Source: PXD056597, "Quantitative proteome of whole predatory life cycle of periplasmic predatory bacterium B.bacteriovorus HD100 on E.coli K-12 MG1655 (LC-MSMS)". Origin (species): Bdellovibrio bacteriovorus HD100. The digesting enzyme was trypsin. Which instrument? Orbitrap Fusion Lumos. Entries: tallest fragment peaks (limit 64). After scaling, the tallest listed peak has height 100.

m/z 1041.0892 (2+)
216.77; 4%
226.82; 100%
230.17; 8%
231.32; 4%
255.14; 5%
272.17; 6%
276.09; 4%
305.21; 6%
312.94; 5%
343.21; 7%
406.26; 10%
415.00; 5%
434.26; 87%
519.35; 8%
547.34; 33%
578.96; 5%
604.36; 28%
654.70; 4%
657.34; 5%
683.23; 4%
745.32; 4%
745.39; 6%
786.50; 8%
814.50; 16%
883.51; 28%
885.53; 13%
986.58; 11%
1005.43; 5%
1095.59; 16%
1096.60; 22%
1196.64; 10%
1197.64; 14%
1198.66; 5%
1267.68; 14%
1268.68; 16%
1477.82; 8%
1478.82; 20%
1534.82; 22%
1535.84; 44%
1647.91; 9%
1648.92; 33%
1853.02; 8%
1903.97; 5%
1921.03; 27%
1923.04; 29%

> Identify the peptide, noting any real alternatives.
(+304.21)-EIGPIATPDLIQWAPR
Assignment confidence: 0.99
Could also be: n/a

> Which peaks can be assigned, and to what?
y2-NH3 (255.14); y2 (272.17); intact tag (305.21); y3 (343.21); a1 (406.26); b1 (434.26); a2 (519.35); b2 (547.34); b3 (604.36); y5 (657.34); a5 (786.50); b5 (814.50); y7 (883.51); b6 (885.53); b7 (986.58); y9 (1095.59); y10 (1196.64); y10 13C (1197.64); b9 (1198.66); y11 (1267.68); y11 13C (1268.68); y13 (1477.82); y14 (1534.82); y15 (1647.91)

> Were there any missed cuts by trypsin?
None present.